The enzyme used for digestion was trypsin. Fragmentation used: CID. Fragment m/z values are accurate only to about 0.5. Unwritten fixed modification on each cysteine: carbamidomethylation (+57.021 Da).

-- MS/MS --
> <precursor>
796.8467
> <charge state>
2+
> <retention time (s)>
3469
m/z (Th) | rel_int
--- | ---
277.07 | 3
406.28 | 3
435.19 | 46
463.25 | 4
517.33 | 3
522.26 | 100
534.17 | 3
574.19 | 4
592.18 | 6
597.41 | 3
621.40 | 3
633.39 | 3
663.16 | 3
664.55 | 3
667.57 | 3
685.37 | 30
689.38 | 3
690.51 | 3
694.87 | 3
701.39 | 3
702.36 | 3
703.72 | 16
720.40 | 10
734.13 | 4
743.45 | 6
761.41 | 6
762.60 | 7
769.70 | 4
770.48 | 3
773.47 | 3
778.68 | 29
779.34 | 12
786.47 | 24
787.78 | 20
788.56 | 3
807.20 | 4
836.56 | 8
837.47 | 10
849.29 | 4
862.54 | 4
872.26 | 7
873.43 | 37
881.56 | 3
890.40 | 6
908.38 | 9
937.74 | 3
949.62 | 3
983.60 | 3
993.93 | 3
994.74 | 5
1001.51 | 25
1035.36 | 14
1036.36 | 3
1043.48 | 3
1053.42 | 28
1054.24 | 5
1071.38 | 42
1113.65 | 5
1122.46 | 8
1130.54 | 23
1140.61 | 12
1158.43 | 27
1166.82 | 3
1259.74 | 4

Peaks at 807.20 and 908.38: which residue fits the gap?
The residue matching the gap of 101.18 is threonine (T), residue mass 101.05.

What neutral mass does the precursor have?
1591.679 Da, the result of (m/z minus 1.00728) times 2.

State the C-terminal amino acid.
Arginine (R)

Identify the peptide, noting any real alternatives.
1) GEFEEQSTYSPYR (confidence 0.99)

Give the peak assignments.
435.19 → y3
522.26 → y4
685.37 → y5
786.47 → y6
873.43 → y7
1001.51 → y8
1130.54 → y9
703.72 → y11 2+
463.25 → b4
592.18 → b5
720.40 → b6
807.20 → b7
908.38 → b8
1071.38 → b9
1158.43 → b10
574.19 → b5-H2O
702.36 → b6-H2O
890.40 → b8-H2O
1053.42 → b9-H2O
1140.61 → b10-H2O
779.34 → a7
1043.48 → a9
787.78 → parent-H2O 2+
1054.24 → b9-H2O isotope

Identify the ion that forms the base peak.
m/z: 522.26 | Ion: y4 | Description: the last 4 residues (SPYR), charge 1+

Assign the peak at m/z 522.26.
m/z 522.26 corresponds to y4, i.e. the last 4 residues (SPYR), charge 1+.

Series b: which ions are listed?
b4, b5, b6, b7, b8, b9 and b10.

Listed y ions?
y3, y4, y5, y6, y7, y8, y9 and y11.